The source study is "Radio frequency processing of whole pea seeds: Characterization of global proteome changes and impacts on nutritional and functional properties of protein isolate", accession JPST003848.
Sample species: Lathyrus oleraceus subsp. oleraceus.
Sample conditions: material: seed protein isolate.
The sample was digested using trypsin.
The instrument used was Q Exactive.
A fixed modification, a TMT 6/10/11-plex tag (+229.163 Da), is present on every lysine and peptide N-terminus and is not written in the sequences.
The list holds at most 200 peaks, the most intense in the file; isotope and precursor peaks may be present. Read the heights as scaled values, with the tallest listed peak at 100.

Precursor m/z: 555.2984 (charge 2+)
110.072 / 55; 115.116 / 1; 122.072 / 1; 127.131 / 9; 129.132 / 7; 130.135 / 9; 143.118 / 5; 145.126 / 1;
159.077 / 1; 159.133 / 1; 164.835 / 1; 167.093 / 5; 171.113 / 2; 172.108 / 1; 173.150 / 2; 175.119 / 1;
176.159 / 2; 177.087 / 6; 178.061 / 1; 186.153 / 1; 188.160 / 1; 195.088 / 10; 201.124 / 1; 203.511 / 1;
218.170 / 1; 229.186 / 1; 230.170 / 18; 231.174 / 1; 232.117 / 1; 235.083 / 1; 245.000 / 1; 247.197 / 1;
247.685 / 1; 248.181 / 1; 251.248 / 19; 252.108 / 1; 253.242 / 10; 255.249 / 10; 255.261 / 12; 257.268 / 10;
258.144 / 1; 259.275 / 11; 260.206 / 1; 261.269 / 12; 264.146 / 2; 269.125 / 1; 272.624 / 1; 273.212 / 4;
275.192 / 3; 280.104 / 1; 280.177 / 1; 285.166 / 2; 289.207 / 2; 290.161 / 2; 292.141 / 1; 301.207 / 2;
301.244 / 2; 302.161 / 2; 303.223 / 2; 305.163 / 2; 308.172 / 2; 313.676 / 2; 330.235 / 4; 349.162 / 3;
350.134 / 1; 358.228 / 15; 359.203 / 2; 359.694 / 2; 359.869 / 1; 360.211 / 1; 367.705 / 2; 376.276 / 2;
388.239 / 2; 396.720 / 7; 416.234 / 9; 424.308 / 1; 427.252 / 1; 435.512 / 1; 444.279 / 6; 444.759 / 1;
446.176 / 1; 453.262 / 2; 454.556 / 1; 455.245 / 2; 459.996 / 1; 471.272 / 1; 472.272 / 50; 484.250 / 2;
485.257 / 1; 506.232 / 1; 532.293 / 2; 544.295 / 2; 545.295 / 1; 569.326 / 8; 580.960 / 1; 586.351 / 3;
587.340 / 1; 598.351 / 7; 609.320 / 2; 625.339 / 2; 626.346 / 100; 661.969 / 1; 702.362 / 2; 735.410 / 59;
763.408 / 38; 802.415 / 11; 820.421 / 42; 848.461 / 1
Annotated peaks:
- imm(H), 110.07
- reporter ion, 127.13
- reporter ion, 129.13
- reporter ion, 130.14
- int. GI-CO, 143.12
- y2-H2O, 159.08
- int. GH-CO, 167.09
- int. GI, 171.11
- y2, 177.09
- int. GH, 195.09
- int. IS, 201.12
- tag ion, 230.17
- tag ion isotope, 231.17
- int. GHG, 252.11
- int. GIS, 258.14
- int. NPG, 269.13
- int. PGH, 292.14
- int. HGI, 308.17
- a1, 330.24
- int. PGHG, 349.16
- b1, 358.23
- a2, 444.28
- b2-NH3, 455.25
- b2, 472.27
- y5, 484.25
- y5 isotope, 485.26
- b3, 569.33
- a4, 598.35
- b4-NH3, 609.32
- b4, 626.35
- a5, 735.41
- b5, 763.41
- b6-H2O, 802.42
- b6, 820.42
Candidate sequences:
#1 QNPGHGISA (0.99)
Calculated monoisotopic mass: 1108.5828 Da
Error: -0.5 ppm
Matched intensity: 72%
Bond coverage: 7 of 8
Protein: Uncharacterized protein (KIW84_050534, A0A9D5ACI6)
Location: 125-133